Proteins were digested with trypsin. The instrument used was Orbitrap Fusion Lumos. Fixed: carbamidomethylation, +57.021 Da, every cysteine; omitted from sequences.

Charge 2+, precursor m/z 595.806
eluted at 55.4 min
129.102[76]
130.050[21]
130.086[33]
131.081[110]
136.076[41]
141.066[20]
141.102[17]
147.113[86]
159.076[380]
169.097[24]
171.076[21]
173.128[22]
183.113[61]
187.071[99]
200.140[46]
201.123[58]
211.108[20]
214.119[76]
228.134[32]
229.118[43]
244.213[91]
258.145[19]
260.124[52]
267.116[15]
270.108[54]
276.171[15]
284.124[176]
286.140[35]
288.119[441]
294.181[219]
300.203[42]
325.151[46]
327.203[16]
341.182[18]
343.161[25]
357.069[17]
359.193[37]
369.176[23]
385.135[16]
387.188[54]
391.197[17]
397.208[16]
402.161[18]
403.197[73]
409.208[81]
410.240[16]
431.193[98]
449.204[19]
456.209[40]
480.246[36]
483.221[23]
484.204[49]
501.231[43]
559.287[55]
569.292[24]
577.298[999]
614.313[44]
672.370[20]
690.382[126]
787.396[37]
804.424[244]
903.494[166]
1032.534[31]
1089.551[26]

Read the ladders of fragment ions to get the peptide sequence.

The precursor appears at m/z 595.806 with charge 2+; its neutral mass is 1189.597 Da.

Start at 19.018 (water plus a proton) and follow the y series from the C-terminus:
y1 147.113: +128.095 = K
y2 294.181: +147.068 = F
y3 409.208: +115.027 = D
y4 480.246: +71.038 = A
y5 577.298: +97.052 = P
y6 690.382: +113.084 = L/I
y7 804.424: +114.042 = N
y8 903.494: +99.070 = V
y9 1032.534: +129.040 = E
y10 1089.551: +57.017 = G
Last y ion to MH+: 101.05 = T

b series read N-terminus first; origin at a proton (1.007):
b2 159.076: +158.069 = possibly A + S, or G + T (order not shown)
b3 288.119: +129.043 = E
b4 387.188: +99.069 = V
b5 501.231: +114.043 = N
b6 614.313: +113.082 = L/I

Answer: the peptide is TGEVNIPADFK, with calculated mass 1189.598 Da. Telling L from I takes more than these masses.

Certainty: 0.99
Marked peaks: 147.113: y1 | 294.181: y2 | 409.208: y3 | 480.246: y4 | 577.298: y5 | 690.382: y6 | 804.424: y7 | 903.494: y8 | 1032.534: y9 | 1089.551: y10 | 159.076: b2 | 288.119: b3 | 387.188: b4 | 501.231: b5 | 614.313: b6 | 129.102: y1-H2O | 130.086: y1-NH3 | 276.171: y2-H2O | 391.197: y3-H2O | 559.287: y5-H2O | 672.370: y6-H2O | 787.396: y7-NH3 | 141.066: b2-H2O | 270.108: b3-H2O | 369.176: b4-H2O | 483.221: b5-H2O | 484.204: b5-NH3 | 131.081: a2 | 260.124: a3 | 359.193: a4 | 141.102: PA-CO internal | 169.097: PA internal | 187.071: GE internal | 200.140: NI-CO internal | 201.123: EV-CO internal | 211.108: EV-H2O internal | 214.119: VN internal | 228.134: NI internal | 229.118: EV internal | 284.124: PAD internal | 286.140: GEV internal | 325.151: EVN-H2O internal | 327.203: VNI internal | 343.161: EVN internal | 397.208: IPAD internal | 431.193: PADF internal